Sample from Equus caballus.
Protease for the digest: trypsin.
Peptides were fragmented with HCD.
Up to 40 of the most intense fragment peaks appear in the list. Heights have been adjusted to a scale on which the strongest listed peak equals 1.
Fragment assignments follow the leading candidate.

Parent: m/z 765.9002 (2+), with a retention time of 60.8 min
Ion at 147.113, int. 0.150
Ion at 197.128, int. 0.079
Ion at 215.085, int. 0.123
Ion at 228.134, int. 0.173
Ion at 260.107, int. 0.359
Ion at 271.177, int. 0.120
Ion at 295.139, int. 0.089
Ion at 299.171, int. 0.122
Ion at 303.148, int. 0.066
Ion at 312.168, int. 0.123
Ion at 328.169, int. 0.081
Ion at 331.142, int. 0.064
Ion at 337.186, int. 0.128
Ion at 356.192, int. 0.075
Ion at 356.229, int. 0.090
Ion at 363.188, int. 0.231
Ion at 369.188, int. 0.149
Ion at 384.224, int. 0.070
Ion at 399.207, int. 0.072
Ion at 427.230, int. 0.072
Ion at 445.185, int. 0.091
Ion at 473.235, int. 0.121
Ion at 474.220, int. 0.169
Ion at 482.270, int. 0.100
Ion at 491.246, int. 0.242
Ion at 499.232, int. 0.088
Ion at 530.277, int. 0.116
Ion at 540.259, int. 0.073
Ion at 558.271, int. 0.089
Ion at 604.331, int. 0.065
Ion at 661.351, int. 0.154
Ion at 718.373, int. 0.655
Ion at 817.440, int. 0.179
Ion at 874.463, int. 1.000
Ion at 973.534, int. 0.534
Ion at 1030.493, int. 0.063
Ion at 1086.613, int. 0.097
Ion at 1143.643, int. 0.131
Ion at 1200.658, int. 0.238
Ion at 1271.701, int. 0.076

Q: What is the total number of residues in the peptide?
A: Length: 17 residues.

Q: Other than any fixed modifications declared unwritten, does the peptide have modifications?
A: No, none to report.

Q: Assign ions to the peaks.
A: 874.463 is y9+ | 718.373 is y7+ | 973.534 is y10+ | 260.107 is b3+ | 491.246 is y4+ | 1200.658 is y13+ | 363.188 is y3+ | 817.440 is y8+ | 228.134 is int GGL | 474.220 is y4-NH3+ | 661.351 is y6+ | 147.113 is y1+ | 1143.643 is y12+ | 299.171 is int GIQ | 473.235 is y4-H2O+ | 530.277 is a7+ | 1086.613 is y11+ | 445.185 is b6+ | 558.271 is b7+ | 1271.701 is y14+ | 356.192 is int GGIQ | 540.259 is b7-H2O+ | 303.148 is a4+ | 604.331 is y5+ | 331.142 is b4+

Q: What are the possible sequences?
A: AGMAGGLVGVGGIQSEK [almost certain]

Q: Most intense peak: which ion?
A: It is y9+ at m/z 874.463: the last 9 residues (GVGGIQSEK), charge 1+.

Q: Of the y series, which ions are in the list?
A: y1, y3, y4, y5, y6, y7, y8, y9, y10, y11, y12, y13 and y14.

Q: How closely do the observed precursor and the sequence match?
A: The calculated m/z is 765.9009, so the error is -0.9 ppm.

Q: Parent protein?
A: Keratin 18 (KRT18, A0A9L0QY80), residues 73 to 89.